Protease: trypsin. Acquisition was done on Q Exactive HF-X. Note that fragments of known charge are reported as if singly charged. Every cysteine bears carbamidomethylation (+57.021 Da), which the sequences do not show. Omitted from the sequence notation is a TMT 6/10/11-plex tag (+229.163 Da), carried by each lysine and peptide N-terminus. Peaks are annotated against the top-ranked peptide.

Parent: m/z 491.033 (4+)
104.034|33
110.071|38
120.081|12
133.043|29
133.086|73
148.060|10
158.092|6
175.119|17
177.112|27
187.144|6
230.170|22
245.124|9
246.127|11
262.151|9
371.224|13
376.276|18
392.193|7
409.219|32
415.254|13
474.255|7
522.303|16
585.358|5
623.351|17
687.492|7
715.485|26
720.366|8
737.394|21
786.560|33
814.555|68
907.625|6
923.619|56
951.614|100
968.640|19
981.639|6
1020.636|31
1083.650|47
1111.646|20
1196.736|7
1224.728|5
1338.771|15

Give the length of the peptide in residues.
12 residues long.

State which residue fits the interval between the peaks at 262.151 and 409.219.
The two peaks differ by 147.068; this matches phenylalanine (F), residue mass 147.068.

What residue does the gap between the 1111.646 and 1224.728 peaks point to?
The spacing comes out at 113.082. That corresponds to leucine or isoleucine (L/I), residue mass 113.084.

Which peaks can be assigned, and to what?
* 110.07 = immonium H
* 120.08 = immonium F
* 133.04 = immonium C(cam)
* 158.09 = y1-NH3
* 175.12 = y1
* 230.17 = whole tag
* 245.12 = y2-NH3
* 262.15 = y2
* 371.22 = b5+++
* 392.19 = y3-NH3
* 409.22 = y3
* 522.30 = y4
* 623.35 = y5
* 687.49 = a2
* 715.49 = b2
* 720.37 = y6-NH3
* 737.39 = y6
* 786.56 = a3
* 814.56 = b3
* 923.62 = a4
* 951.61 = b4
* 1083.65 = a5
* 1111.65 = b5
* 1196.74 = a6
* 1224.73 = b6
* 1338.77 = b7

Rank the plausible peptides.
QKVHCLNTLFSR
Posterior probability: 0.99
Close rivals: none in contention

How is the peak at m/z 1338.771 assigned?
At m/z 1338.771: b7, corresponding to the first 7 residues (QKVHCLN), charge 1+.